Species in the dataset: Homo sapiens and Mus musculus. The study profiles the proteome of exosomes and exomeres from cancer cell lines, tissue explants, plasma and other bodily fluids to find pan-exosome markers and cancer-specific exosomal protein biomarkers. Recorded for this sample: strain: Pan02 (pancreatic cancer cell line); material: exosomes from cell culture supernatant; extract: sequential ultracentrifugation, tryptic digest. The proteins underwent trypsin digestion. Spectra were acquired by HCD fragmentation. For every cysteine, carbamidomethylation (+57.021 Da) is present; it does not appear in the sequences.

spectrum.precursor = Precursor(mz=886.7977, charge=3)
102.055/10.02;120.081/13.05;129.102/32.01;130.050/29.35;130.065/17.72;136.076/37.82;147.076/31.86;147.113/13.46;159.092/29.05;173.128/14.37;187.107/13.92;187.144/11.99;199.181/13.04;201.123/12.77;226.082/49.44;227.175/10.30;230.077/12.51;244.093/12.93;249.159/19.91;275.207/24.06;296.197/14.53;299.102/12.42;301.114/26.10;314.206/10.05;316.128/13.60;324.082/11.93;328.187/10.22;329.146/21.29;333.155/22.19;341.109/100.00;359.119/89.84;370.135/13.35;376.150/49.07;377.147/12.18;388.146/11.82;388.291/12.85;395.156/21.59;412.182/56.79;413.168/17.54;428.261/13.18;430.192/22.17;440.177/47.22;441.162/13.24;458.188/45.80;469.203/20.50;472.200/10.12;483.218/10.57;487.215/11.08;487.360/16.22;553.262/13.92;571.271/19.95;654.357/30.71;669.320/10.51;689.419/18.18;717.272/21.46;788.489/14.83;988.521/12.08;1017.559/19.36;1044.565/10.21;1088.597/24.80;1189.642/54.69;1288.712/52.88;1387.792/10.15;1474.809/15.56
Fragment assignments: 341.109 = b3-H2O | 359.119 = b3 | 1189.642 = y11 | 1288.712 = y12 | 226.082 = b2-H2O | 440.177 = b4-H2O | 458.188 = b4 | 129.102 = y1-H2O | 301.114 = int N(+0.98)GQ | 1088.597 = y10 | 275.207 = y2 | 430.192 = a4 | 329.146 = int NDV | 571.271 = b5 | 1017.559 = y9 | 689.419 = y6 | 487.360 = y4 | 1474.809 = y14 | 788.489 = y7 | 296.197 = int IIS-H2O | 173.128 = int IS-CO | 187.107 = int SV | 553.262 = b5-H2O | 147.113 = y1 | 441.162 = b4-NH3 | 199.181 = int II-CO | 244.093 = b2 | 388.291 = y3 | 201.123 = int IS | 230.077 = int ND | 388.146 = int N(+0.98)GQS | 227.175 = int II | 328.187 = int DVI | 1044.565 = y20^2+ | 1387.792 = y13 | 314.206 = int IIS | 102.055 = a1
Peptide matches:
1. ENDVIISIN(+0.98)GQSVVTANDVSDVIKK, 90%
Molecular formula: C113H192N30O43
Calculated mass: 2657.3760 Da
Precursor error: -1.8 ppm
Explained intensity: 62%
Bonds covered: 16 of 24
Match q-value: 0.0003
Protein: Serine protease HTRA1 (Htra1, Q9R118)
Protein positions: 430-454
Organism: Mus musculus
Residues whose order the peaks leave open: E1-N2, I6-Q11, N17-D18, S20-D21